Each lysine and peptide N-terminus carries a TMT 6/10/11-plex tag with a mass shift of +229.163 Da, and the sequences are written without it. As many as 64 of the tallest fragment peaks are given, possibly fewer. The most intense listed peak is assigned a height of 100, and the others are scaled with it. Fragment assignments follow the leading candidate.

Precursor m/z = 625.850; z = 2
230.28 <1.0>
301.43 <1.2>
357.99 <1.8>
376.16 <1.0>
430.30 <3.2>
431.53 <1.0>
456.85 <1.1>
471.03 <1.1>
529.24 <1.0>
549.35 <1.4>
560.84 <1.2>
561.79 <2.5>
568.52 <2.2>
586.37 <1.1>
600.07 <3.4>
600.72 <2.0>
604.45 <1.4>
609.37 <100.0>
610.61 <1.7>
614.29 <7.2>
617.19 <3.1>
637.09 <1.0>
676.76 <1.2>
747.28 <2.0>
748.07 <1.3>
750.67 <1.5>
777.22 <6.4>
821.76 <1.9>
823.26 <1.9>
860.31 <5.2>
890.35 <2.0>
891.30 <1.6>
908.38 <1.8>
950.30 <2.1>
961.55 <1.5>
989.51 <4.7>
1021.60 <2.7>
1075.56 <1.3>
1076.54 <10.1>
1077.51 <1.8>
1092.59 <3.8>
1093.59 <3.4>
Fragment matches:
* 950.30 = y8
* 430.30 = b2
* 614.29 = b4
* 777.22 = b5
* 890.35 = b6
* 1076.54 = b8
* 1077.51 = b8 isotope
Ranking:
1. AEALYIADR - 99%
PTMs: only the fixed ones | Theoretical neutral mass: 1249.6869 Da | Source protein: SNW domain-containing protein 1 (SNW1, Q13573) | Species: Homo sapiens | Observed mass: 1249.685 Da

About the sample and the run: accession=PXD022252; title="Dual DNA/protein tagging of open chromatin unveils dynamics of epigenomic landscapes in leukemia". Sample organism: Homo sapiens. Sample details: material: nuclear lysate; extract: streptavidin enrichment of biotin-tagged chromatin proteins. Proteolysis: trypsin. The instrument was LTQ Orbitrap, and the fragmentation method was CID. MS2 resolution: low (0.5 m/z tolerance).